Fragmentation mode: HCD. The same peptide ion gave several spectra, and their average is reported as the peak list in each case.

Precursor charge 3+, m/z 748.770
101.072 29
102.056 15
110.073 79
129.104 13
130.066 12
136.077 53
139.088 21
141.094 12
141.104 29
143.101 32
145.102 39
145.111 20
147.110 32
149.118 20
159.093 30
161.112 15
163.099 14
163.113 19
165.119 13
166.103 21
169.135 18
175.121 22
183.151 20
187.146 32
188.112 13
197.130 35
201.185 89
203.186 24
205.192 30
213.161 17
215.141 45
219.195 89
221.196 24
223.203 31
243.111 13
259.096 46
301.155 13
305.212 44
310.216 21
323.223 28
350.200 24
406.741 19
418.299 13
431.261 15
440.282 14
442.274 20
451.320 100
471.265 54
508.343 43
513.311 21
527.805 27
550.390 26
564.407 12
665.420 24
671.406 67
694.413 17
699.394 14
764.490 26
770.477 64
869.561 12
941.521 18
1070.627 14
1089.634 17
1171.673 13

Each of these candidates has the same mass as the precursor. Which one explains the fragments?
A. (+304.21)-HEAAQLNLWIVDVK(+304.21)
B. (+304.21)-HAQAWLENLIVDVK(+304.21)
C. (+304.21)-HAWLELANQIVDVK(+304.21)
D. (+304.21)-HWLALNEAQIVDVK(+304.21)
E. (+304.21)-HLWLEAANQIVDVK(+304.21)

Answer C: (+304.21)-HAWLELANQIVDVK(+304.21).

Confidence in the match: almost certain
Ion assignments: imm Q 101.07; imm E 102.06; imm H 110.07; imm W 159.09; cleaved tag 305.21; b(3)++ 350.20; b(4)++ 406.74; b(1) 442.27; y(1) 451.32; b(5)++ 471.27; b(2) 513.31; b(6)++ 527.81; y(2) 550.39; y(3) 665.42; a(3) 671.41; b(3) 699.39; y(4) 764.49; b(5) 941.52